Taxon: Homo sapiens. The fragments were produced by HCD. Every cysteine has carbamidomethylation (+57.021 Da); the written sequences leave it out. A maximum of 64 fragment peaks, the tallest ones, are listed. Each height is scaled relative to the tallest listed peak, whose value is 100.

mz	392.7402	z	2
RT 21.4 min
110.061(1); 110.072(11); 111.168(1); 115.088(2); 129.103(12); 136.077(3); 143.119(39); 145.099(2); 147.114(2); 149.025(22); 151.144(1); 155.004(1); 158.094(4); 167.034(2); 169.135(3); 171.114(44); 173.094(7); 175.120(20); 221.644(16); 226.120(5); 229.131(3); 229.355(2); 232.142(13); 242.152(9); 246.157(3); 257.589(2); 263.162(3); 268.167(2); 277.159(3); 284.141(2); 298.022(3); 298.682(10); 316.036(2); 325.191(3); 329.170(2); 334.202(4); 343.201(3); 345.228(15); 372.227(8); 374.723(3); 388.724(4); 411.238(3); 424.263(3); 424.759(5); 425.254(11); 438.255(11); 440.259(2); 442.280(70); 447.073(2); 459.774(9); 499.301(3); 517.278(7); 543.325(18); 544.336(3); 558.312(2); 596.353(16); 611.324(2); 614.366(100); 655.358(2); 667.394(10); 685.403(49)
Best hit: VAATPVAR
Conf.: almost certain
PTMs: none
Chemical formula: C34H61N11O10
Mass error: +7.1 ppm
Share of listed intensity explained: 74%
Bond coverage: 7 of 7
Protein: Large ribosomal subunit protein mL65 (MRPS30, Q9NP92)
Location: 36-43
Protein's organism: Homo sapiens
Neutral mass: 783.466 Da
Order taken from the database: none
Assigned peaks:
mz,ion
175.120,y1
246.157,y2
345.228,y3
442.280,y4
221.644,y4^2
543.325,y5
614.366,y6
685.403,y7
171.114,b2
242.152,b3
343.201,b4
440.259,b5
158.094,y1-NH3
229.131,y2-NH3
425.254,y4-NH3
263.162,y5-H2O^2
596.353,y6-H2O
298.682,y6-H2O^2
667.394,y7-H2O
334.202,y7-H2O^2
325.191,b4-H2O
143.119,a2
145.099,internal AT-CO
173.094,internal AT
268.167,internal PVA